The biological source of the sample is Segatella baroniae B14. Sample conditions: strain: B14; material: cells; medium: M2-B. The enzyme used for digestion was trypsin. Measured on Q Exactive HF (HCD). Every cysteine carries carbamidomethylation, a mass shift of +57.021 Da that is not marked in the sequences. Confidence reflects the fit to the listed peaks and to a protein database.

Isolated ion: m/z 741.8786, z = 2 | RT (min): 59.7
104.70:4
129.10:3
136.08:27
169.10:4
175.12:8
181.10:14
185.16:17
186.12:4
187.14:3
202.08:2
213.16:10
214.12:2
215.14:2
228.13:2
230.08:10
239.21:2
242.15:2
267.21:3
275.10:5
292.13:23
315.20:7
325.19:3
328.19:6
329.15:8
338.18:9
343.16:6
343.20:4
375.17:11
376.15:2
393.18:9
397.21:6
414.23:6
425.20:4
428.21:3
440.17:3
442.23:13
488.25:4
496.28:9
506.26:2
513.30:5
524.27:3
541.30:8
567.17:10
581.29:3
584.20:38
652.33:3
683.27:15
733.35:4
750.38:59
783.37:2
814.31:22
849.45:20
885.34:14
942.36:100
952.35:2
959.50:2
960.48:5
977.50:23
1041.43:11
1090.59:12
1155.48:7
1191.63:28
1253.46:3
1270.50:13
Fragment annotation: y1 = 175.12, y2 = 338.18, y6 = 750.38, y7 = 849.45, y8 = 977.50, y9 = 1090.59, y10 = 1191.63, b2 = 292.13, b3 = 393.18, b4 = 506.26, y6-NH3 = 733.35, y8-H2O = 959.50, y8-NH3 = 960.48, b2-NH3 = 275.10, b3-H2O = 375.17, b3-NH3 = 376.15, b4-H2O = 488.25, QVP internal = 325.19, QTL internal = 343.20, imm(Y) = 136.08
Assignment: YQTLQVPSVEYR
Chance of being right: 99%
Modifications: none | Molecular formula: C67H103N17O21 | Precursor error: -5.9 ppm | Explained intensity: 39% | Bonds covered: 7 of 11 | Residues whose order the peaks leave open: Y1-Q2, P7-E10